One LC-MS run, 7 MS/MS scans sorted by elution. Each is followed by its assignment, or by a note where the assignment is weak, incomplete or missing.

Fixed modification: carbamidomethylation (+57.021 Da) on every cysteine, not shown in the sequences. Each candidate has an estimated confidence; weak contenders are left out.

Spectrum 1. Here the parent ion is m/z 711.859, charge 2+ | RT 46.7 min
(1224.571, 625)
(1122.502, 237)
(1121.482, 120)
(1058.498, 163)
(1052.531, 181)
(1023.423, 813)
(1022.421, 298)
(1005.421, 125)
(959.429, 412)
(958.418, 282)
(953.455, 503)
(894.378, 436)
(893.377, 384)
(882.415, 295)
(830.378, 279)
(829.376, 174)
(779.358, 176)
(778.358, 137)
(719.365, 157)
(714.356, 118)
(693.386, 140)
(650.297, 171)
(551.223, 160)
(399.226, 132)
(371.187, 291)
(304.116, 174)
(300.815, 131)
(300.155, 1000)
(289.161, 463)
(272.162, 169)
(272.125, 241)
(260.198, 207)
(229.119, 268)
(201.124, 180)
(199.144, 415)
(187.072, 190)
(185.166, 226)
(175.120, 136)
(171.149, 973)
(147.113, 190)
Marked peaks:
- 147.113: y1 +K
- 719.365: y6
- 882.415: y7 +Y
- 953.455: y8 +A
- 1052.531: y9 +V
- 1224.571: y11 +GD
- 199.144: b2 +VV
- 371.187: b4 +GD
- 171.149: a2
- 272.125: int. VGD
Rank 1: VVGDVAYDEAKEK [very strong]
Bond coverage: 6 of 12; Organism: Rattus norvegicus; Observed mass: 1421.703 Da

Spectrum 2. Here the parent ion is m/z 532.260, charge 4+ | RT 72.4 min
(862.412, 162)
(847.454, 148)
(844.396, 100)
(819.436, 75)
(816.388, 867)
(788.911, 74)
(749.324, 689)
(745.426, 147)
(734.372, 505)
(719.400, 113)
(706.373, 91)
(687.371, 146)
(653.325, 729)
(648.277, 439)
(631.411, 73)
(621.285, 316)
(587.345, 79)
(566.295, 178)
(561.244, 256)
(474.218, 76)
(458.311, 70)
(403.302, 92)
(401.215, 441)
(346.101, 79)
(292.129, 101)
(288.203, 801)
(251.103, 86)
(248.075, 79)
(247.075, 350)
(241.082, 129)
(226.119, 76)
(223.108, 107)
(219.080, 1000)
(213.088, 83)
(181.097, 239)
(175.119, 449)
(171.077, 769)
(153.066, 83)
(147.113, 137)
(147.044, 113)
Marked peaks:
- 147.113: y1 +K
- 403.302: y3 +KK
- 631.411: y5 +LD
- 788.911: y12 2+
- 292.129: b2 +YQ
- 706.373: y11-H2O 2+
Rank 1: YQEEFEHFQQELDKKK [strong]
Bond coverage: 5 of 15; Organism: Rattus norvegicus; Observed mass: 2125.011 Da
Further peaks fit a co-eluting peptide: KESEFLLTSCPER (3+), giving y1 175.119, y3 401.215, b4 474.218, y4 561.244, b5 621.285, y5 648.277, b6 734.372, y6 749.324, b7 847.454, y7 862.412

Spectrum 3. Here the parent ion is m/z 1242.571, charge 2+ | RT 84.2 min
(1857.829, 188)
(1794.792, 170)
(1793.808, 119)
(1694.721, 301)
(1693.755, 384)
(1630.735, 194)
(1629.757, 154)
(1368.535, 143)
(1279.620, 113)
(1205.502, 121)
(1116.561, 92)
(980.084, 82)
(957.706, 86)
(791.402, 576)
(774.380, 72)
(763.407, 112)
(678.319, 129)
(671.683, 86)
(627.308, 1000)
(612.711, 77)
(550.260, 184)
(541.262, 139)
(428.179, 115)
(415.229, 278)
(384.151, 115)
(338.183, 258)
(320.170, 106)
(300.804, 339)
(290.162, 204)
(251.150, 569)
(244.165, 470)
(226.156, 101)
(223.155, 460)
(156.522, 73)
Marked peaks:
- 244.165: y2 +PK
- 415.229: y4 +GN
- 627.308: y6 +PD
- 1205.502: y12
- 251.150: b2 +HI
- 338.183: b3 +S
- 550.260: b5 +PD
- 678.319: b6 +Q
- 791.402: b7 +L
- 1116.561: b10 +PVE
- 1279.620: b11 +Y
- 1857.829: b17
- 226.156: y2-H2O
- 320.170: b3-H2O
- 774.380: b7-NH3
- 223.155: a2
- 763.407: a7
- 384.151: int. PDGN
- 428.179: int. SPDQ
Rank 1: HISPDQLPVEYGGTM(+15.99)TDPDGNPK [strong]
Bond coverage: 10 of 22; Organism: Rattus norvegicus; Observed mass: 2483.127 Da

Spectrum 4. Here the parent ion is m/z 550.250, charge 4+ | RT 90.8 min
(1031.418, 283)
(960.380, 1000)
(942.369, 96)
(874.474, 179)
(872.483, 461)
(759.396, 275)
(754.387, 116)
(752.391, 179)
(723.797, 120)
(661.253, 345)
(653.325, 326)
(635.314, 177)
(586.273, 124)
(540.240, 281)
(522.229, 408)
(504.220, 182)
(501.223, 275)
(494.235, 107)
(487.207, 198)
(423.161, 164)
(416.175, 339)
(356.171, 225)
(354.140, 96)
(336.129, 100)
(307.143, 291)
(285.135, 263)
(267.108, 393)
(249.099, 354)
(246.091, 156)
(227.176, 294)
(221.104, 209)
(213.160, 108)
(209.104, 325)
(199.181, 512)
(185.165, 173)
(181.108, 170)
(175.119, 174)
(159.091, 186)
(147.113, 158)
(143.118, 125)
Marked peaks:
- 147.113: y1 +K
- 307.143: y2 +C
- 501.223: y4 +GH
- 661.253: y5 +C
- 960.380: y7 +PW(+15.99)
- 1031.418: y8 +A
- 723.797: y11 2+ +MFH
- 267.108: b2 +EH
- 354.140: b3 +S
- 540.240: b5 +SV
- 653.325: b6 +L
- 752.391: b7 +V
- 249.099: b2-H2O
- 336.129: b3-H2O
- 423.161: b4-H2O
- 522.229: b5-H2O
- 635.314: b6-H2O
- 181.108: int. HA-CO
- 185.165: int. VL-CO
- 209.104: int. HA
- 213.160: int. VL
- 285.135: int. FH
- 356.171: int. FHA
- 416.175: int. MFH
- 159.091: imm W
Rank 1: EHSSVLVMFHAPW(+15.99)CGHCK [weak]; EHSSVLVM(+15.99)FHAPWCGHCK [very weak]; EHSSVLVMFHAP(+15.99)WCGHCK [very weak]
Organism: Rattus norvegicus; Observed mass: 2196.971 Da

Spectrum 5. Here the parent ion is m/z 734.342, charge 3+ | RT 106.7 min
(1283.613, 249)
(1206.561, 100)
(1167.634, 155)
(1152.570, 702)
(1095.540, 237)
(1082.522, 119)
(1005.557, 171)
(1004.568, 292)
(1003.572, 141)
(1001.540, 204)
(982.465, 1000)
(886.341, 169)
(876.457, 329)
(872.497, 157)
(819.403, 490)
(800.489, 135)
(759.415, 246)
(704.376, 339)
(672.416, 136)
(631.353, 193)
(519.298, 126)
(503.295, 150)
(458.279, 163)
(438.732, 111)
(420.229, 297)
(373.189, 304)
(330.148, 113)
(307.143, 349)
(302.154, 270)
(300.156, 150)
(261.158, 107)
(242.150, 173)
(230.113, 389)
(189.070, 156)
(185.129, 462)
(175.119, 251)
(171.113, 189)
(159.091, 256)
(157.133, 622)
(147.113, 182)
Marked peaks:
- 175.119: y1 +R
- 503.295: y4 +SIQ
- 631.353: y5 +Q
- 759.415: y6 +Q
- 872.497: y7 +L
- 1001.540: y8 +E
- 886.341: b8
- 159.091: imm W
Rank 1: (-17.03)-QSKDDEAEWQELQQSIQR [strong]
Bond coverage: 7 of 17; Organism: Rattus norvegicus; Observed mass: 2200.004 Da

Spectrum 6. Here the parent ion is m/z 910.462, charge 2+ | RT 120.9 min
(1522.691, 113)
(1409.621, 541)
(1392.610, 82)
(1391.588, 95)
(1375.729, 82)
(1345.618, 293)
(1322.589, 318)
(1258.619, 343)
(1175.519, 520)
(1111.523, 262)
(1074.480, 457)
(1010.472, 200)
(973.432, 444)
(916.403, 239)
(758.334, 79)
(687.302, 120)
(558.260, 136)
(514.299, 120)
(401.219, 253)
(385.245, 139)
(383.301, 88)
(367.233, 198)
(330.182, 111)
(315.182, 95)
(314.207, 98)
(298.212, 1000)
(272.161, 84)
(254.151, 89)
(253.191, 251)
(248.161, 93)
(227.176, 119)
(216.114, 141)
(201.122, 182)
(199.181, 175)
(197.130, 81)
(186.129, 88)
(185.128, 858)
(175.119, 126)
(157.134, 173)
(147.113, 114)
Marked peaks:
- 147.113: y1 +K
- 248.161: y2 +T
- 558.260: y4 +M(+15.99)Y
- 687.302: y5 +E
- 758.334: y6 +A
- 916.403: y8 +GT
- 973.432: y9 +G
- 1074.480: y10 +T
- 1175.519: y11 +T
- 1322.589: y12 +F
- 1409.621: y13 +S
- 1522.691: y14 +L
- 185.128: b2 +LA
- 298.212: b3 +L
- 1010.472: y10-CH4SO
- 1111.523: y11-CH4SO
- 1345.618: y13-CH4SO
- 1391.588: y13-H2O
- 1392.610: y13-NH3
- 157.134: a2
- 199.181: int. LL-CO
- 201.122: int. LS
- 227.176: int. LL
- 314.207: int. LLS
- 385.245: int. ALLS
- 186.129: b2 13C
Rank 1: LALLSFTTGGTAEM(+15.99)YTK [very strong]
Bond coverage: 13 of 16; Observed mass: 1818.909 Da

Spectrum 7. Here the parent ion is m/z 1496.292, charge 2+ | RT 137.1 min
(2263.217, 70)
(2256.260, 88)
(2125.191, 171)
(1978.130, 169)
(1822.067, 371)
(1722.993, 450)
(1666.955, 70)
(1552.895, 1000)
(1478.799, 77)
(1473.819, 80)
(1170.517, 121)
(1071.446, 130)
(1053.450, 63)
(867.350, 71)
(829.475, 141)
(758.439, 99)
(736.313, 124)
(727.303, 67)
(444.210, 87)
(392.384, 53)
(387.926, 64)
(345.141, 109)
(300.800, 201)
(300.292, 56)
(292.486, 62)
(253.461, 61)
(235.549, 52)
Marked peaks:
- 758.439: y7
- 829.475: y8 +A
- 1552.895: y15
- 1722.993: y17 +GI
- 1822.067: y18 +V
- 1978.130: y20 +GV
- 2125.191: y21 +F
- 2256.260: y22 +M
- 345.141: b3 +TQD
- 444.210: b4 +V
- 736.313: b6 +EY
- 867.350: b7 +M
- 1071.446: b9 +FG
- 1170.517: b10 +V
- 1053.450: b9-H2O
Rank 1: TQDVEYMFGVVGIPVTEIALAAQELGIK [strong]
Bond coverage: 11 of 27; Organism: Rattus norvegicus; Observed mass: 2990.569 Da

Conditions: organism=Rattus norvegicus. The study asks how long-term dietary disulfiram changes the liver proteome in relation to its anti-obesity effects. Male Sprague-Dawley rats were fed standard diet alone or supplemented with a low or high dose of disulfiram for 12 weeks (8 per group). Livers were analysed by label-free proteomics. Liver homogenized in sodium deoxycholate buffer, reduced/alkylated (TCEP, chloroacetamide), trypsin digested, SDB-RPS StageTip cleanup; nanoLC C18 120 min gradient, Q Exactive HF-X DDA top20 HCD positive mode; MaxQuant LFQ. Enzyme: trypsin. Spectra were acquired by HCD fragmentation.